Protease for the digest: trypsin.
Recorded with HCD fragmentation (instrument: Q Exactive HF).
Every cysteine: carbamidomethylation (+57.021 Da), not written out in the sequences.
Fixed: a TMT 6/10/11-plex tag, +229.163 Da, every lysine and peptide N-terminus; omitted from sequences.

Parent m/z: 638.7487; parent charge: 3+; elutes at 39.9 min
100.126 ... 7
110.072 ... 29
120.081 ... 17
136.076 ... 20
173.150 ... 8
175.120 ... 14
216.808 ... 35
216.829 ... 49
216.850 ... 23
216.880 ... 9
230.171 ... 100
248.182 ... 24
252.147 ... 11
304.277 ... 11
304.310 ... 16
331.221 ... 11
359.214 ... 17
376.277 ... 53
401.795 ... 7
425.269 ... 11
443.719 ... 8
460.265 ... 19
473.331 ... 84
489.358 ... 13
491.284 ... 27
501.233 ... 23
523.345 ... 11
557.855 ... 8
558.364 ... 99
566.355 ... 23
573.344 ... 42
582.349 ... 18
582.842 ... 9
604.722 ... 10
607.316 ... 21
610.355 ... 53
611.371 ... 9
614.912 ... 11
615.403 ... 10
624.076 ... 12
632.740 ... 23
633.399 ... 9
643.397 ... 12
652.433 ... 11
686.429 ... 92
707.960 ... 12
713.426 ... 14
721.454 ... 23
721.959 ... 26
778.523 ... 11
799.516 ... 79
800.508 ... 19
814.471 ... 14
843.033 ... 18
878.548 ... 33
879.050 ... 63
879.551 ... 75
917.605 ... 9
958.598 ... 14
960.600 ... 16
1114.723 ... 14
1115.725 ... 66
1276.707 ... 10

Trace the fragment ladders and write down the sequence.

The neutral mass of the precursor (m/z 638.7487, 3+) is 1913.224 Da.

y ions: C-terminus first, starting mass water plus a proton (19.018):
y1 376.277: +357.259 = K(+229.16)
y2 473.331: +97.054 = P
y4 917.605: +444.274 = a gap that may be K(+229.16) + S (this step gives no order)
y6 1115.725: +198.120 = a gap that may be P + T, or V + V (this step gives no order)
Taking the last y ion from MH+ leaves 798.51 = a gap, left open

b series | from N-terminus | start H+ (1.007):
b1 359.214: +358.207 = E with the terminal +229.16
b2 460.265: +101.051 = T
b3 573.344: +113.079 = L/I
b4 686.429: +113.085 = L/I
b5 799.516: +113.087 = L/I

Together the steps give ETLLL[198.120 Da][444.274 Da]PK, with each open stretch written as its mass. Mass does not tell L from I, so L stands for either.

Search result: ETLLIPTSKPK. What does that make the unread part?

198.120 = PT (calculated 198.100)
444.274 = SK(+229.16) (calculated 444.290)
Its calculated mass is 1913.217 Da, and the precursor gives 1913.224.

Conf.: high, 99%
Peak identities: 376.28 (y1 +K), 473.33 (y2 +P), 917.61 (y4 +SK), 1115.73 (y6 +PT), 558.36 (y6^2), 614.91 (y7^2 +I), 778.52 (y10^2 +TLL), 359.21 (b1 +E), 460.27 (b2 +T), 573.34 (b3 +L), 686.43 (b4 +L), 799.52 (b5 +I), 721.45 (b9^2), 878.55 (b6-18), 331.22 (a1), 632.74 (parent-18^3), 643.40 (internal PTSK), 230.17 (tag ion), 721.96 (b9^2+i)